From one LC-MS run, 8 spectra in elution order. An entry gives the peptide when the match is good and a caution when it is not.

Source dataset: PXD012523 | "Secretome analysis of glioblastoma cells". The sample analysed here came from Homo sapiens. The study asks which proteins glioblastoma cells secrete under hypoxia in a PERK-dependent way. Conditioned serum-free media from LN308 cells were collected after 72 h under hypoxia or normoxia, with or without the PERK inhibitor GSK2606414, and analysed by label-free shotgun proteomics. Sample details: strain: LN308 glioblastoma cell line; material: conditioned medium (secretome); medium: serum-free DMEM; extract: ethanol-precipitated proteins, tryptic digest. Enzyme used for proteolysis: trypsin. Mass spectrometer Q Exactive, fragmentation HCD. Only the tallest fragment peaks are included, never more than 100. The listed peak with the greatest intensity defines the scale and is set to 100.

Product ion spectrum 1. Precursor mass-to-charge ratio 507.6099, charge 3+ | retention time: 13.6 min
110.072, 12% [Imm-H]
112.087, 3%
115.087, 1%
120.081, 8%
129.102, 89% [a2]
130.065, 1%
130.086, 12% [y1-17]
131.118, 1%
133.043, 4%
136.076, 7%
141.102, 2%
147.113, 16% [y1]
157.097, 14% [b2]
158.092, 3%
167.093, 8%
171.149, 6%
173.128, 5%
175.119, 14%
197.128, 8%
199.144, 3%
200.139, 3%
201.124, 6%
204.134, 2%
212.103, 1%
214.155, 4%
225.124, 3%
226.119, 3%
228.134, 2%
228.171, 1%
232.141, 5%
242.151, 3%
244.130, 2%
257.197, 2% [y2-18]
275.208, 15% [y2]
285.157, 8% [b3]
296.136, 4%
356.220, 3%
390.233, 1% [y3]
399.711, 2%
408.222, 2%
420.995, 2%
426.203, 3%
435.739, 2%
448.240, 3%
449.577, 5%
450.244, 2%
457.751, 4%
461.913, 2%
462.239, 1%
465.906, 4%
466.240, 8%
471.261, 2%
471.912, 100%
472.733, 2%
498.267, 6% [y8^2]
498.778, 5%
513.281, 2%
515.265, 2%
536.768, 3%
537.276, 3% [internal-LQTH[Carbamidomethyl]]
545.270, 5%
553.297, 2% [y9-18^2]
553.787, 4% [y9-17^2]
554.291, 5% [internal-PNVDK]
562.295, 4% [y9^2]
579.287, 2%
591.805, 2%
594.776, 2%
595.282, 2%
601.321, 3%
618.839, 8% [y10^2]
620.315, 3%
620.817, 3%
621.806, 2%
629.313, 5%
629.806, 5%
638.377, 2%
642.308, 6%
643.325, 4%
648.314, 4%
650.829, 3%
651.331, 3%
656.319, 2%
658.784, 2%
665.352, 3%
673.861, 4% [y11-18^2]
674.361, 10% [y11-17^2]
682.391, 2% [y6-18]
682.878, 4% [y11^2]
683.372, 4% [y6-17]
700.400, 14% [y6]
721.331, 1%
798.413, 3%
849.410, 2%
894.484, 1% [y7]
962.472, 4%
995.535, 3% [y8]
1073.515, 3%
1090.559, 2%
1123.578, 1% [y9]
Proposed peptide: GVQLQTH[Carbamidomethyl]PNVDKK (90%)
Organism: Homo sapiens
Neutral mass: 1519.808 Da
Order not shown by the fragments: G1-V2, P8-V10

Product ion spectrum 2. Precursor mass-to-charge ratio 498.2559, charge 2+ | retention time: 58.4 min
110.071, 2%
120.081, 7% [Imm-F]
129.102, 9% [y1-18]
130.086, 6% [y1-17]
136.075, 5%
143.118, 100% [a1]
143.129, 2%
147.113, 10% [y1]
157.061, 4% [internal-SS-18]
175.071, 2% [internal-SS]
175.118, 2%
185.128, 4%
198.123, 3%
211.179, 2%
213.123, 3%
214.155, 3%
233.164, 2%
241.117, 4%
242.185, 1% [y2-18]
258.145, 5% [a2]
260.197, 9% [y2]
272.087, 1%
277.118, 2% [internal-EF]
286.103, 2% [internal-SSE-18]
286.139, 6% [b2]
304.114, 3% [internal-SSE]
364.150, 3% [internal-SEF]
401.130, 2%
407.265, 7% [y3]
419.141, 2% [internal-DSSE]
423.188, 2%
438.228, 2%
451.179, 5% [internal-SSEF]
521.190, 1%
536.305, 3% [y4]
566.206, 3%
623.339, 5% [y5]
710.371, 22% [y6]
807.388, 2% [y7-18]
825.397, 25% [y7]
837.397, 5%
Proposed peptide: [Carbamidomethyl]-LDSSEFLK (85%)
Organism: Homo sapiens
Neutral mass: 994.497 Da
Order not shown by the fragments: none

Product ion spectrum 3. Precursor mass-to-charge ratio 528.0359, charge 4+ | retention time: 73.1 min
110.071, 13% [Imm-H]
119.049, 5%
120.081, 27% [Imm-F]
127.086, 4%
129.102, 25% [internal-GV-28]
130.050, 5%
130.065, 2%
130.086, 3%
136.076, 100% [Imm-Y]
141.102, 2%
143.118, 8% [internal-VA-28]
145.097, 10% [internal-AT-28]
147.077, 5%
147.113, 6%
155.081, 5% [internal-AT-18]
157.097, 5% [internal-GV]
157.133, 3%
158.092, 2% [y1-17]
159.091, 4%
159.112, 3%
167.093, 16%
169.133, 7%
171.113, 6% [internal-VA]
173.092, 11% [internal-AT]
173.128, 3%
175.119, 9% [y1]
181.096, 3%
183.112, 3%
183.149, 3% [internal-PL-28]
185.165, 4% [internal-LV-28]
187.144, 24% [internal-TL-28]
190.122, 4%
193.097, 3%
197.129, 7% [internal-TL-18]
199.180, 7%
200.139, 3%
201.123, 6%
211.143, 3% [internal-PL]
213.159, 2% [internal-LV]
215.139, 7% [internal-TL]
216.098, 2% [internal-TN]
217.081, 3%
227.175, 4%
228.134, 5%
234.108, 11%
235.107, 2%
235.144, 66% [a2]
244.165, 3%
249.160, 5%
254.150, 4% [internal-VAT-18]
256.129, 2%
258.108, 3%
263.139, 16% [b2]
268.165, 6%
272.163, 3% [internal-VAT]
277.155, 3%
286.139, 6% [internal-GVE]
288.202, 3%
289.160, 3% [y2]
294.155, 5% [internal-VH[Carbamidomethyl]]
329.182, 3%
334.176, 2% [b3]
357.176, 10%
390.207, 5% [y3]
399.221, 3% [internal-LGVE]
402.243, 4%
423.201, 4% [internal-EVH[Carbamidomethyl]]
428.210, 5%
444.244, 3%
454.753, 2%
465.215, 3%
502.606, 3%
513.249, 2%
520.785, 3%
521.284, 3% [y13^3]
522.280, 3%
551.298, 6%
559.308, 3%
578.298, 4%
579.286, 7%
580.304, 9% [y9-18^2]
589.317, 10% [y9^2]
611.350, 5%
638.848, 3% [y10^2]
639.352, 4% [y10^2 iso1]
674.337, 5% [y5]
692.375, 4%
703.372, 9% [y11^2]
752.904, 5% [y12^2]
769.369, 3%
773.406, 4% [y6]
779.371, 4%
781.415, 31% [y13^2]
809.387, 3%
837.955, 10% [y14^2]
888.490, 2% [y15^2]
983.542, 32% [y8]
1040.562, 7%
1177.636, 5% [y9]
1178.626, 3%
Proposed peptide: YVATLGVEVH[Carbamidomethyl]PLVFHTNR (60%)
Neutral mass: 2108.114 Da

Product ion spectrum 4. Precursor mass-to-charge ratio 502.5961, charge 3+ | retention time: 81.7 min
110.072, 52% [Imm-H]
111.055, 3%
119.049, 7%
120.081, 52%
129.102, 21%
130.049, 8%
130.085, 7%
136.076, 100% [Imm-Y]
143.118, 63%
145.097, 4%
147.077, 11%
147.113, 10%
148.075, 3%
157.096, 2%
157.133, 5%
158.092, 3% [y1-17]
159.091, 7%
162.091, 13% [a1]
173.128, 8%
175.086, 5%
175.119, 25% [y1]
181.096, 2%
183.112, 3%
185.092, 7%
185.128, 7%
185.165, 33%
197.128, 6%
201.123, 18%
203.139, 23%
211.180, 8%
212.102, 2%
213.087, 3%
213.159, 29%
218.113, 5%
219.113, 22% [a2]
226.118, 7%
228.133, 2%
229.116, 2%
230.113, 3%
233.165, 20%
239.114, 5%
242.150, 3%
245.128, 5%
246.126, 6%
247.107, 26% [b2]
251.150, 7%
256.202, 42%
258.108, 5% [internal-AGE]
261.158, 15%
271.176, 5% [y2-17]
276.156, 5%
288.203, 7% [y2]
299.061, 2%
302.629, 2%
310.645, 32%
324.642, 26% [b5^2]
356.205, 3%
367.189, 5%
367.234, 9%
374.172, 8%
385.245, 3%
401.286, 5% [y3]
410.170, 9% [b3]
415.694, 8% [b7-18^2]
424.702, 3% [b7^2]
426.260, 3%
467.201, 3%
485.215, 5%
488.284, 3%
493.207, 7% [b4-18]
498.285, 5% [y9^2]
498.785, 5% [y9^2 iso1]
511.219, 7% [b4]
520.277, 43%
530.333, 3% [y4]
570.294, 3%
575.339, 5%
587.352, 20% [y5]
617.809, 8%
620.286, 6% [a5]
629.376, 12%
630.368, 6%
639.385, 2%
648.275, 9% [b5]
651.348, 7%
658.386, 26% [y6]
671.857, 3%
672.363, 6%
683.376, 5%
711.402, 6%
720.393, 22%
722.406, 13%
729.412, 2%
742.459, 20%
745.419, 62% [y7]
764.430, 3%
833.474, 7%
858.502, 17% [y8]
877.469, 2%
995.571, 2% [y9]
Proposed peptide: [Delta:H(2)C(2)]-YGYTHLSAGELLR (75%)
Neutral mass: 1504.766 Da

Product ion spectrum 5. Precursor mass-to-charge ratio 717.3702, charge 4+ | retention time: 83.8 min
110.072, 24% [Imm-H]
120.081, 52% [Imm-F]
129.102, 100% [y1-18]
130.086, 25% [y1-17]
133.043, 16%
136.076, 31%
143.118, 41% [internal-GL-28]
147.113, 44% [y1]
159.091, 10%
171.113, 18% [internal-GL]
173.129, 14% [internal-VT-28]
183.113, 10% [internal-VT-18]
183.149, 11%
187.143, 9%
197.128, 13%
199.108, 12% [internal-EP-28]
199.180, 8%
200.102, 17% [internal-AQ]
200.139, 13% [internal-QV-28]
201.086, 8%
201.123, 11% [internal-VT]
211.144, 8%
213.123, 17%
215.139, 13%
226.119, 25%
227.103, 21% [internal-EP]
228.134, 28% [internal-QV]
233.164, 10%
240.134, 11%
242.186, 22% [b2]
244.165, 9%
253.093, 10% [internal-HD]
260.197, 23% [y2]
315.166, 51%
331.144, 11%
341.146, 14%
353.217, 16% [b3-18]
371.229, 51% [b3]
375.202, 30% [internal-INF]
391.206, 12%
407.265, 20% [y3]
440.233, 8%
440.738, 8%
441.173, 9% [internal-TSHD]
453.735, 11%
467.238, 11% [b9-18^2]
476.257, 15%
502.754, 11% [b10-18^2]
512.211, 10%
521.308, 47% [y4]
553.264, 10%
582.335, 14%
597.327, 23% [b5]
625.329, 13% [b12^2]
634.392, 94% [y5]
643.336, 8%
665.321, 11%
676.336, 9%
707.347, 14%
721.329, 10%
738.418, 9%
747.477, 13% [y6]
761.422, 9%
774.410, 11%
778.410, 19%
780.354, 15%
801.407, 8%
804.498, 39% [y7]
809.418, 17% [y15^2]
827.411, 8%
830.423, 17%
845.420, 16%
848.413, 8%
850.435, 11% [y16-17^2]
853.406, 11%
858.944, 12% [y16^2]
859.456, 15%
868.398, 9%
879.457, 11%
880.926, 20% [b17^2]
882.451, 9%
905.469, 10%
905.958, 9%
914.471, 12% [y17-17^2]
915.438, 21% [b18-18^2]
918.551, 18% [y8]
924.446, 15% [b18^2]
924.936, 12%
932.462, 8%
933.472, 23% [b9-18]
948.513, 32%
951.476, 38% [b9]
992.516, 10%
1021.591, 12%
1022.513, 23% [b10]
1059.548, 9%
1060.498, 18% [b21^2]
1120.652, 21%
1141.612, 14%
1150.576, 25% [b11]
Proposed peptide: KIEPELD[Dehydrated]GSAQVTSHDASTNGLINFIK (65%) or KIEPELDGS[Dehydrated]AQVTSHDASTNGLINFIK (25%)
Positional isomers that this scan does not fully resolve.
Organism: Homo sapiens
Neutral mass: 2865.452 Da

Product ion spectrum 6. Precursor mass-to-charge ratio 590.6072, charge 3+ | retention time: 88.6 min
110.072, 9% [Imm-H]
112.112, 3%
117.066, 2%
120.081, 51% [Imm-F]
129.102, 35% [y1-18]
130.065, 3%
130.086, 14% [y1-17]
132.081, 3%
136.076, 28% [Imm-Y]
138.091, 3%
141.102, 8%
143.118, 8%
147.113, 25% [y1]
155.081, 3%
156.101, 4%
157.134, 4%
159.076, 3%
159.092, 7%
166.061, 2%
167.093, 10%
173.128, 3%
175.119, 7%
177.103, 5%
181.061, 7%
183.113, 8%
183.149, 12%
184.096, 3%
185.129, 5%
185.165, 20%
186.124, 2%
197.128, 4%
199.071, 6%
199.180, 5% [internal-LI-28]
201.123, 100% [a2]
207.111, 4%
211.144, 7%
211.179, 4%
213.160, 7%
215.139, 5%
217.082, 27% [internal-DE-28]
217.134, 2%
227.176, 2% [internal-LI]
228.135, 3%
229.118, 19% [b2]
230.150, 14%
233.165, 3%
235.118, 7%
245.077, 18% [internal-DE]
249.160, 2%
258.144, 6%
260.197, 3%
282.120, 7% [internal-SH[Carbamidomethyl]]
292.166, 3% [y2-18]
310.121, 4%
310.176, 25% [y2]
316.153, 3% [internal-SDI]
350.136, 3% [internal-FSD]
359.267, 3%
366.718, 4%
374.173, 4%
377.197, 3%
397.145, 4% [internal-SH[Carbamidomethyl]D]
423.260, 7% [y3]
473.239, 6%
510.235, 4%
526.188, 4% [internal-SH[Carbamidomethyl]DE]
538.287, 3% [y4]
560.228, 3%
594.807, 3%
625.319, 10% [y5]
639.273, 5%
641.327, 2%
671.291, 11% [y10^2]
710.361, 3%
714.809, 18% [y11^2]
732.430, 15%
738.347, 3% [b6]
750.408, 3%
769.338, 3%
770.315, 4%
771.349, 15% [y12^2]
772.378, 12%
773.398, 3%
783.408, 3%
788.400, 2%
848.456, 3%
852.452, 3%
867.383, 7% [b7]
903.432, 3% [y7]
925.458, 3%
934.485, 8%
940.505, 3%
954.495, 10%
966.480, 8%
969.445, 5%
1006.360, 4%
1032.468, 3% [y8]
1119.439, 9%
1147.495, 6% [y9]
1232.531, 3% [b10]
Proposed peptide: DLISH[Carbamidomethyl]DEMFSDIYK (90%)
Organism: Homo sapiens
Neutral mass: 1768.800 Da
Order not shown by the fragments: D1-L2, M8-F9

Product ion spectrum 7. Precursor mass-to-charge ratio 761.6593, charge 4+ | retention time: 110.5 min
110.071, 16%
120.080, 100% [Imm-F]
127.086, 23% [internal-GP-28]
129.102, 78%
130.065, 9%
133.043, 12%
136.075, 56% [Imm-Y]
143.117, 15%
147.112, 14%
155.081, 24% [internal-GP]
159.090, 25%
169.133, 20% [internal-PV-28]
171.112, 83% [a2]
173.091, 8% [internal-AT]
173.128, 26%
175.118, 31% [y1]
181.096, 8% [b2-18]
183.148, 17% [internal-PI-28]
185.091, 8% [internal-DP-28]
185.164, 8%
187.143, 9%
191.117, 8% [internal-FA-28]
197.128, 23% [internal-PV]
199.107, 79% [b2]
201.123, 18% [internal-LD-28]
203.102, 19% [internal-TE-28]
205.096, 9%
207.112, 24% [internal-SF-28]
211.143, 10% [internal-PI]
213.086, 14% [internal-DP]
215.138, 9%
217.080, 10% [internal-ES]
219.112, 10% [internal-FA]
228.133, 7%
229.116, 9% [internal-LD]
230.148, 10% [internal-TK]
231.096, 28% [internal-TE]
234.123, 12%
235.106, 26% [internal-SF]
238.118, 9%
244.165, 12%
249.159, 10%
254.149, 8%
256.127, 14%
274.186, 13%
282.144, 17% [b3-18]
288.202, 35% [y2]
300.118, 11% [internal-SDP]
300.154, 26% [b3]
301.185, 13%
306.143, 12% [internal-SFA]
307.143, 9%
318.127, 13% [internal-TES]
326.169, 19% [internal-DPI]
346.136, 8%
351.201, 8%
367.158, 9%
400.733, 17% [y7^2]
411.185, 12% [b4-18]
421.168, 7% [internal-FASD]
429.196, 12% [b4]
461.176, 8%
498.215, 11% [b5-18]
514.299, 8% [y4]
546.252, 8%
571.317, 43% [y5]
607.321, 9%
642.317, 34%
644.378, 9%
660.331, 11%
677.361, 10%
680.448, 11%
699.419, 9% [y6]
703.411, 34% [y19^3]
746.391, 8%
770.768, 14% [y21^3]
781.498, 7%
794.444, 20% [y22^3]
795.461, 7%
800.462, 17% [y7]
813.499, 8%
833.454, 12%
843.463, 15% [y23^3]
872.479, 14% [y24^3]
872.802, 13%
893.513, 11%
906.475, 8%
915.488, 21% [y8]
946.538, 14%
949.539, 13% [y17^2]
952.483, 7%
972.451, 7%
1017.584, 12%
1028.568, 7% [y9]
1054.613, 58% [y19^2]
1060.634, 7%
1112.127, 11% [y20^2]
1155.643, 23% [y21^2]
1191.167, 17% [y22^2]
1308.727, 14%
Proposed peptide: [Delta:H(2)C(2)]-TATESFASDPILYRPVAVALDTKGPEIR (90%)
Organism: Homo sapiens
Neutral mass: 3042.608 Da
Order not shown by the fragments: T1-A2, P10-I11, L12-A19, P25-E26

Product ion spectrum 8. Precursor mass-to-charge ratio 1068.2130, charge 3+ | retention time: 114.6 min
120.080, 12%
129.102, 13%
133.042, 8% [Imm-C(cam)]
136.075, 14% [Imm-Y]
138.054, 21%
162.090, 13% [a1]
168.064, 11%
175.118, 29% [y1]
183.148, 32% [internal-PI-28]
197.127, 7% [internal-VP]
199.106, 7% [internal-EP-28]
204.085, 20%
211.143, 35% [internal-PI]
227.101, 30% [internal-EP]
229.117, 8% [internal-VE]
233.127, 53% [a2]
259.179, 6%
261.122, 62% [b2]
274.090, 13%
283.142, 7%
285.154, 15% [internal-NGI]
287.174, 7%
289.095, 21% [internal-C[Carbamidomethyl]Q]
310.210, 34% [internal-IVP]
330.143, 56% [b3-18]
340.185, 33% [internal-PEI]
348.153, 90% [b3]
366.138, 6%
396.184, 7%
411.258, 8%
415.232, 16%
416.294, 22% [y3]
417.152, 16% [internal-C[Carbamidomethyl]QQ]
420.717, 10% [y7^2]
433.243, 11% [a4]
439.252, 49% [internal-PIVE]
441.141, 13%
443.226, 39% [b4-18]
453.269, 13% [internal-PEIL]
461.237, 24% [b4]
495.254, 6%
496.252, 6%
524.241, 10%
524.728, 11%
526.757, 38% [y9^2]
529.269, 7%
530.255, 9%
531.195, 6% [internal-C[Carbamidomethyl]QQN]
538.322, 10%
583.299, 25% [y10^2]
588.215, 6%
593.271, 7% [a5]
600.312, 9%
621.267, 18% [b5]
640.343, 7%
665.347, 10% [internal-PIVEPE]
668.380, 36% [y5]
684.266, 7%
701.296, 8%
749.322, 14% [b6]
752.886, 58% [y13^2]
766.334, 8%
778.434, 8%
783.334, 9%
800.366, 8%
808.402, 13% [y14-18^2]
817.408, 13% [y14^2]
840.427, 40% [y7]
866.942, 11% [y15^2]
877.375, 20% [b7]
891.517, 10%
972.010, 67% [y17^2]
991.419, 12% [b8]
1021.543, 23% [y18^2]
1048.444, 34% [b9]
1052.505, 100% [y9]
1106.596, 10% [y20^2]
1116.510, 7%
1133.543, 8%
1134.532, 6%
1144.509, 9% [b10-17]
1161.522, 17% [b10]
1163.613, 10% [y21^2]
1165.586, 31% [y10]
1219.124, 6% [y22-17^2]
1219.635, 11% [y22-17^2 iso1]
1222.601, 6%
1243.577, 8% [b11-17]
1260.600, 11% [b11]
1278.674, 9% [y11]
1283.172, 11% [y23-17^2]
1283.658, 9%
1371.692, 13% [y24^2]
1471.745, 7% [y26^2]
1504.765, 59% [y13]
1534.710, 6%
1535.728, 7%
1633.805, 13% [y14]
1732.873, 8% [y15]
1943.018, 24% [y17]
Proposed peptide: [Delta:H(2)C(2)]-YASIC[Carbamidomethyl]QQNGIVPIVEPEILPDGDHDLKR (90%)
Neutral mass: 3201.617 Da
Order not shown by the fragments: Y1-A2, P12-I13, P16-E17, P20-D21, G22-D23, H24-D25, L26-K27